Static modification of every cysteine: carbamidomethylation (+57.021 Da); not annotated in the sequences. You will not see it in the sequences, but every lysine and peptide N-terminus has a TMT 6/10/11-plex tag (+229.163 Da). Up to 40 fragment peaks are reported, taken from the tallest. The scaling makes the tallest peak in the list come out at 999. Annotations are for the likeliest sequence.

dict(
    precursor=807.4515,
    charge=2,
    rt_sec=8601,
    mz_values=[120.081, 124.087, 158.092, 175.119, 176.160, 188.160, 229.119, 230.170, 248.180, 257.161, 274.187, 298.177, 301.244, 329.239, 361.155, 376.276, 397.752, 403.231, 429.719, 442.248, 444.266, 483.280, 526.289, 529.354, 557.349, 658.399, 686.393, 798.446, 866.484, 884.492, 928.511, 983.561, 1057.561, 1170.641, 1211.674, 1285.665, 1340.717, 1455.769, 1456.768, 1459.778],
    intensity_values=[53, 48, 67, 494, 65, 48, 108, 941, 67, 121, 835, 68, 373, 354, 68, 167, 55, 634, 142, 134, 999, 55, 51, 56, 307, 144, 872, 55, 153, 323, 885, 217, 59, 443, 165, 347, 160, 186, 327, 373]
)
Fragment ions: 175.119 y1 +R; 274.187 y2 +V; 403.231 y3 +E; 928.511 y8; 1057.561 y9 +E; 1170.641 y10 +L; 1285.665 y11 +D; 329.239 b1 +V; 444.266 b2 +D; 557.349 b3 +L; 686.393 b4 +E; 884.492 b6 +PT; 983.561 b7 +V; 1211.674 b9 +ID; 1340.717 b10 +E; 158.092 y1-NH3; 257.161 y2-NH3; 866.484 b6-H2O; 301.244 a1; 529.354 a3; 658.399 a4; 798.446 parent-H2O++; 229.119 internal DL; 298.177 internal PTV; 526.289 internal PTVID; 230.170 intact tag
Potential peptides:
  VDLEPTVIDEVR | 99%
Modified residues: only the fixed ones
Chemical formula: C68[13C]4H121N16[15N]O24
Precursor error: +0.6 ppm
Observed mass: 1612.888 Da
Peptide ends: one end was not made by the enzyme

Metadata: Sampled organism(s): Homo sapiens. Experimental condition: material: lung tissue; clinical group: never-smoker lung adenocarcinoma without EGFR or ALK alteration; extract: tryptic peptides, high-pH reversed-phase fraction, global proteome; fraction: 12. The digesting enzyme was trypsin. Mass spectrometer Q Exactive, fragmentation HCD.